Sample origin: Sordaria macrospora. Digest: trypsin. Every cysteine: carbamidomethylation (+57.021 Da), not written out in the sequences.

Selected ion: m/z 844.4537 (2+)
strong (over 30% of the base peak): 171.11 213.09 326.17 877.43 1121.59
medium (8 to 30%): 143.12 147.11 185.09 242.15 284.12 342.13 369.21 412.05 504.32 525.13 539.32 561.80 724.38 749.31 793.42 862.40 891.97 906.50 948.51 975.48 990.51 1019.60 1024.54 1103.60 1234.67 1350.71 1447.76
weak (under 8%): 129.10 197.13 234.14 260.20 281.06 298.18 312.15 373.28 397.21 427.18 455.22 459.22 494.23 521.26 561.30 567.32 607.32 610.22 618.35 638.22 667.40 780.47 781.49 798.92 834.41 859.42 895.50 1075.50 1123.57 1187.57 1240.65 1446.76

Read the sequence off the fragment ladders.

Charge 2+ and m/z 844.4537 put the neutral mass of the precursor at 1686.893 Da.

y series, read from the C-terminus, starting from water plus a proton (19.018):
y1 147.11: +128.09 = K
y2 260.20: +113.09 = L/I
y3 373.28: +113.08 = L/I
y4 504.32: +131.04 = M
y5 667.40: +163.08 = Y
y6 780.47: +113.07 = L/I
y7 895.50: +115.03 = D
y8 1024.54: +129.04 = E
y9 1121.59: +97.05 = P
y10 1234.67: +113.08 = L/I
y12 1446.76: +212.09 = a gap (could be D + P, in either order)
The gap from the last y ion to the whole peptide (MH+) is 241.14, which corresponds to a gap (could be L/I + Q, in either order)

b series, read from the N-terminus, starting from a proton (1.007):
b2 171.11: +170.10 = a gap (could be A + V, or G + L/I, in either order)
b3 242.15: +71.04 = A
b(n) 567.32: +325.17 = unidentified residues

Reading, N- to C-terminus: [170.10]A[212.09]LPEDLYMLLK (unresolved stretches are given as masses). Any L could be I.

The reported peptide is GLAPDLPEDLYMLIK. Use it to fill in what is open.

170.10 = GL (calculated 170.106)
212.09 = PD (calculated 212.080)
Whole peptide: calculated 1686.890 Da, measured 1686.893.

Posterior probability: 0.99
Peak identities:
- y9, 1121.59
- internal-PDL, 326.17
- b2, 171.11
- a2, 143.12
- internal-APD, 284.12
- y9-H2O, 1103.60
- b3, 242.15
- y10, 1234.67
- internal-PEDLYM, 749.31
- a6, 539.32
- internal-PED, 342.13
- y4, 504.32
- y1, 147.11
- y8, 1024.54
- y9²⁺, 561.30
- y7, 895.50
- y2, 260.20
- y5, 667.40
- internal-DLPE, 455.22
- internal-LAPD, 397.21
- y12, 1446.76
- b6, 567.32
- y3, 373.28
- y1-H2O, 129.10
- y6, 780.47